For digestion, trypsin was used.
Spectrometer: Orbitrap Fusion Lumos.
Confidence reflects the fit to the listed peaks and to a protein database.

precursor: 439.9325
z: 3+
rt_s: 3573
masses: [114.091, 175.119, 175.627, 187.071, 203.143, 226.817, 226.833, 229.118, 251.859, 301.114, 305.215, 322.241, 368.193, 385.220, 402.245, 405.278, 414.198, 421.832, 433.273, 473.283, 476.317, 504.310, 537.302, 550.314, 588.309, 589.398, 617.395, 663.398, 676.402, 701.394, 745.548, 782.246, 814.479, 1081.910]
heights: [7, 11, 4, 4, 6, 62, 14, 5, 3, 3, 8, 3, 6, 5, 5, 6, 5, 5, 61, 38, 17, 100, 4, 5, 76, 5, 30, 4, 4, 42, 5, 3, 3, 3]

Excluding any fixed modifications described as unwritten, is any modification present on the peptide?
Yes. On the peptide: a TMTpro tag on the N-terminus.

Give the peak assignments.
mz,ion
175.119,y1+
402.245,y3+
473.283,y4+
588.309,y5+
701.394,y6+
814.479,y7+
433.273,b1+
504.310,b2+
617.395,b3+
385.220,y3-NH3+
405.278,a1+
476.317,a2+
589.398,a3+
187.071,int. DA
229.118,int. ID
301.114,int. DAN
414.198,int. IDAN
305.215,intact tag

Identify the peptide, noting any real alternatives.
- [TMTpro]-QALIDANLR, probability 0.99

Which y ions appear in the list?
y1, y3, y4, y5, y6 and y7.

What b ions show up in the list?
b1, b2 and b3.

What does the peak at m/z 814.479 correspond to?
m/z 814.479 is identified as y7+, representing the last 7 residues (LIDANLR), charge 1+.

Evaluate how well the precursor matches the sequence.
Compared with the calculated m/z (439.9318), the error amounts to +1.5 ppm.